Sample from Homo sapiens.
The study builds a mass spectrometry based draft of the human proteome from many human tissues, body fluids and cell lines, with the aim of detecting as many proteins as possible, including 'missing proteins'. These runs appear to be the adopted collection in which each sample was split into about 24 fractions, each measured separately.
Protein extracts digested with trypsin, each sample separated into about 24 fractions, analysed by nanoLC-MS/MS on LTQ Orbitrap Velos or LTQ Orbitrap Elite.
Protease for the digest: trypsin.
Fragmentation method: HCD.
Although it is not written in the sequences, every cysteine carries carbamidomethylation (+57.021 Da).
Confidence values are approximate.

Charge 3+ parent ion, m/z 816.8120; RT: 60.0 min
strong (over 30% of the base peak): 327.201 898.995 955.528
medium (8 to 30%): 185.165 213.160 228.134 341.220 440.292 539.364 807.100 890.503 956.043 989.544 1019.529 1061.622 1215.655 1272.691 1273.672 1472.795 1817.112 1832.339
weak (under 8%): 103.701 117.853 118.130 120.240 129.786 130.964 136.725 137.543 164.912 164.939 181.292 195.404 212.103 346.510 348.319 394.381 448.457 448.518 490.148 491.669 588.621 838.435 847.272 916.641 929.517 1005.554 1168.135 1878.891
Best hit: VLNLVLPNLSLGPIDSSVLSRNK
Confidence in the match: 0.90
Mods: none | Monoisotopic mass: 2447.4112 Da | Precursor mass error: +1.2 ppm | Intensity explained: 58% | Cleavages seen: 9 of 22 | Precursor neutral mass: 2447.414 Da | Residues the ladder does not order: V1-L2, P7-L9, S10-L11, P13-D15, S16-K23
Assigned peaks: 185.165 (a2), 212.103 (internal PN), 213.160 (b2), 228.134 (internal LN), 327.201 (b3), 341.220 (internal LNL), 440.292 (b4), 539.364 (b5), 890.503 (y8), 898.995 (y17(2+)), 955.528 (y18(2+)), 1061.622 (y20(2+)), 1215.655 (y11), 1272.691 (y12), 1472.795 (y14)